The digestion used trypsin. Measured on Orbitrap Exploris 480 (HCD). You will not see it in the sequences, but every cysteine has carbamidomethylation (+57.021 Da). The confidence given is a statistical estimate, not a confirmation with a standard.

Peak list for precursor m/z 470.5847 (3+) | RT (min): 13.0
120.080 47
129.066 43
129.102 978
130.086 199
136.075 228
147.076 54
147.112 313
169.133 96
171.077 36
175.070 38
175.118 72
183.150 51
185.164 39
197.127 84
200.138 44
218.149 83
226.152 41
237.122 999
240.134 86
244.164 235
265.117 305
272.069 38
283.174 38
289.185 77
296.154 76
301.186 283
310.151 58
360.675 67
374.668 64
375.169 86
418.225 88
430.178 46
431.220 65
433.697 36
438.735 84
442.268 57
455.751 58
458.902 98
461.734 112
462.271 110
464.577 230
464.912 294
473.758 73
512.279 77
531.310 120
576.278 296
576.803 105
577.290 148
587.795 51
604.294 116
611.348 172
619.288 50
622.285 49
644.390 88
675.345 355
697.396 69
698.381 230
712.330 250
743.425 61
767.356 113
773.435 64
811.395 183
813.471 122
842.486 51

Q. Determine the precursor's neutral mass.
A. That works out to 1408.732 Da: (m/z − 1.00728) × 3.

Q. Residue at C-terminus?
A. Residue: lysine (K).

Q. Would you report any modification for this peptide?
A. No modifications to list.

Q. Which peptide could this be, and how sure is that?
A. EKNQHELIEAAK (confidence 99%)

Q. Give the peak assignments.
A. 129.10 (y1-H2O), 130.09 (y1-NH3), 147.11 (y1), 200.14 (y2-H2O), 218.15 (y2), 240.13 (b2-H2O), 289.19 (y3), 310.15 (b5-H2O++), 374.67 (b6-H2O++), 418.23 (y4), 455.75 (y8++), 464.58 (parent-H2O+++), 464.91 (parent-H2O+++ iso1), 531.31 (y5), 576.80 (y10++), 587.80 (b10-H2O++), 619.29 (b5-H2O), 644.39 (y6), 773.44 (y7)

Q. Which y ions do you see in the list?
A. y1, y2, y3, y4, y5, y6, y7, y8 and y10.

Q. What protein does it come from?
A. Defective in germ line development protein 3 (gld-3, Q95ZK7), residues 242 to 253.

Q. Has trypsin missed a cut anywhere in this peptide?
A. 1: after K2.